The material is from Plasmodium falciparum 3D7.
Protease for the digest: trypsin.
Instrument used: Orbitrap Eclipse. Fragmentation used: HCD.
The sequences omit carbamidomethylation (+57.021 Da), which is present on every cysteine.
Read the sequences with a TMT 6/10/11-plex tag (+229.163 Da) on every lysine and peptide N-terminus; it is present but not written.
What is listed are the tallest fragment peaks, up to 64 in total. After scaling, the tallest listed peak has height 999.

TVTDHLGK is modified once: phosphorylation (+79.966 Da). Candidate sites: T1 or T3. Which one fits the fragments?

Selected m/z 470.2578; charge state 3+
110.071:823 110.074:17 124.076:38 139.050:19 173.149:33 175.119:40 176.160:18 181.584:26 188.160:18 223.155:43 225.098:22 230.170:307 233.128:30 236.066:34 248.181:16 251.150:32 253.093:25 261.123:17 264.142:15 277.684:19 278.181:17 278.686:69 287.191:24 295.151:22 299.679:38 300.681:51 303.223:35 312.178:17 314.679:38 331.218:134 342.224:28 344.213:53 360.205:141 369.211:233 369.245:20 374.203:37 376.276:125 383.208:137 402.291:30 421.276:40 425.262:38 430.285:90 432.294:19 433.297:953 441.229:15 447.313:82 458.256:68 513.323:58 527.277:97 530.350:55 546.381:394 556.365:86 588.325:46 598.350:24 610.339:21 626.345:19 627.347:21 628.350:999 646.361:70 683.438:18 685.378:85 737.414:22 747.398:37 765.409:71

Assigned site T3: TVT[+79.9663]DHLGK. The assignment to T3 agrees with b1 at 331.218 and b2 at 430.285, while the assignment to T1 does not.

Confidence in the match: confident
Fragment ions:
m/z 628.350: b4-H3PO4
m/z 433.297: y2
m/z 110.071: immonium H
m/z 546.381: y3
m/z 230.170: whole tag
m/z 383.208: b5-H3PO4²⁺
m/z 331.218: b1
m/z 376.276: y1
m/z 430.285: b2
m/z 765.409: b5-H3PO4
m/z 513.323: b3-H3PO4
m/z 223.155: internal HL-CO
m/z 303.223: a1
m/z 251.150: internal HL
m/z 402.291: a2
m/z 342.224: y4²⁺
m/z 253.093: internal DH
m/z 225.098: internal DH-CO
m/z 683.438: y4